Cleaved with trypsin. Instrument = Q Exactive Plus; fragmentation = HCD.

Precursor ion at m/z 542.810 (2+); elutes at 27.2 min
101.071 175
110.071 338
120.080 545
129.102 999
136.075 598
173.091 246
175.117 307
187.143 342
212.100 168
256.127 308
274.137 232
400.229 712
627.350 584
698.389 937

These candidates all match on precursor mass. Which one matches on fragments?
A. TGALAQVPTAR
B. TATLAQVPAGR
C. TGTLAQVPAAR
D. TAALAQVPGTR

B, i.e. TATLAQVPAGR. The number of matched b and y ions is 1 for A, 6 for B, 1 for C and 2 for D.

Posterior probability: 0.99
Fragment annotation:
| m/z | ion |
|---|---|
| 101.071 | Q immonium |
| 173.091 | b2 |
| 175.117 | y1 |
| 256.127 | b3-H2O |
| 274.137 | b3 |
| 400.229 | y4 |
| 627.350 | y6 |
| 698.389 | y7 |